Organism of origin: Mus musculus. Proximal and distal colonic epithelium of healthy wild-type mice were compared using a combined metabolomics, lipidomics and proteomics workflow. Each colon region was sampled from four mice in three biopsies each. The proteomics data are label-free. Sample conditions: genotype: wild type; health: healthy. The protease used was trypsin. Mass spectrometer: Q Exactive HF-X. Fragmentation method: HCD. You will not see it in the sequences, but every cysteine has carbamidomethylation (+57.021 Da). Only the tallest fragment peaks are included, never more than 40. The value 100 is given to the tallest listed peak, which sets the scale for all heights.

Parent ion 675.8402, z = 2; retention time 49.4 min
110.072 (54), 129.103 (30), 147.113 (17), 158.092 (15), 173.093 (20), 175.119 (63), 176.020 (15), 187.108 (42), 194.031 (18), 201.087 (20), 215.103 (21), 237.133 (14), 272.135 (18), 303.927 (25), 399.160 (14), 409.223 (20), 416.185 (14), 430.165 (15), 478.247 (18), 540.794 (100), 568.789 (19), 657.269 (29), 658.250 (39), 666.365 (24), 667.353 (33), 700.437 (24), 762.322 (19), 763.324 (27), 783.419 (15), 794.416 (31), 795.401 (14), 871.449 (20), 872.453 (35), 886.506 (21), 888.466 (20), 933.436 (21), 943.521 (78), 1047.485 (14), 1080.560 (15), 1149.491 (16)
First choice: DVENVQSEFKR
Conf.: good, 90%
Modified residues: none
Theoretical neutral mass: 1349.6575 Da
Explained intensity: 18%
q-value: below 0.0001
Precursor neutral mass: 1349.666 Da
Fragment annotation:
ion	m/z
y1-NH3	158.09
y1	175.12
a2	187.11
b2	215.10
y9++	568.79
y6	794.42
Another precursor seems to contribute: ASLHGGEPTTIIR (2+, m/z 676.37): b4 409.22, y6 700.44, y8 886.51, y9 943.52